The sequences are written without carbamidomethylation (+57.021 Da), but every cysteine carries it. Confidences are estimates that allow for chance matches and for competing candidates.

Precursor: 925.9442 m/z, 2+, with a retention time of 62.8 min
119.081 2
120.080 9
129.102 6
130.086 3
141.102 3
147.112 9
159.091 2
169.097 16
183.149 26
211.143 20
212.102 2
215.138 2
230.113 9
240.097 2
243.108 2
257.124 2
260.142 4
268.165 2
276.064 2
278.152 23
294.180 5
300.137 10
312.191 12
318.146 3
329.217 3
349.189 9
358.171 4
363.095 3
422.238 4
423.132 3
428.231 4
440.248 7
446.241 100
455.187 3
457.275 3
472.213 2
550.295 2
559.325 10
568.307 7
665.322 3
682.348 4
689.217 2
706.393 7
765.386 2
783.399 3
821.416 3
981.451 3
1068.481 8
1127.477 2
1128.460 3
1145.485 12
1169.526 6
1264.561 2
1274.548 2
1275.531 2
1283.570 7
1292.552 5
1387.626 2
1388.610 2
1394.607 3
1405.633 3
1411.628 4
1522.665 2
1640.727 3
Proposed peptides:
1) PLTQQNTSCDFLPAMK | 99%
PTMs: only the fixed ones; Calculated mass: 1849.8703 Da; Precursor error: +1.9 ppm; Matched intensity: 95%; Backbone bonds with an ion: 14 of 15; Protein match: Lipid droplet assembly factor 1 (LDAF1, Q96B96); Taxon: Homo sapiens; Residues the ladder does not order: P1-L2
Explained peaks:
119.081 2 none
120.080 9 F immonium
129.102 6 y1-H2O
130.086 3 y1-NH3
141.102 3 int PA-CO
147.112 9 y1
159.091 2 none
169.097 16 int PA
183.149 26 a2
211.143 20 b2
212.102 2 int TQ-H2O
215.138 2 int LT
230.113 9 int TQ
240.097 2 none
243.108 2 int QN
257.124 2 int QQ
260.142 4 y2-H2O
268.165 2 none
276.064 2 int CD
278.152 23 y2
294.180 5 b3-H2O
300.137 10 int PAM
312.191 12 b3
318.146 3 none
329.217 3 none
349.189 9 y3
358.171 4 int TQQ
363.095 3 int SCD
422.238 4 b4-H2O
423.132 3 int CDF
428.231 4 y4-H2O
440.248 7 b4
446.241 100 y4
455.187 3 none
457.275 3 none
472.213 2 int TQQN
550.295 2 b5-H2O
559.325 10 y5
568.307 7 b5
665.322 3 b6-NH3
682.348 4 b6
689.217 2 none
706.393 7 y6
765.386 2 b7-H2O
783.399 3 b7
821.416 3 y7
981.451 3 y8
1068.481 8 y9
1127.477 2 b10-H2O
1128.460 3 b10-NH3
1145.485 12 b10
1169.526 6 y10
1264.561 2 a11
1274.548 2 b11-H2O
1275.531 2 b11-NH3
1283.570 7 y11
1292.552 5 b11
1387.626 2 b12-H2O
1388.610 2 b12-NH3
1394.607 3 y12-NH3
1405.633 3 b12
1411.628 4 y12
1522.665 2 y13-NH3
1640.727 3 y14

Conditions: The sample was taken from Homo sapiens. The sample: clinical group: histologically normal; time: adult; material: heart; extract: SDS-PAGE gel protein fractionation; method: gel fractionation, LTQ Orbitrap Elite; fraction: 19. Enzymatic digestion was performed using trypsin. Fragmentation was done with HCD.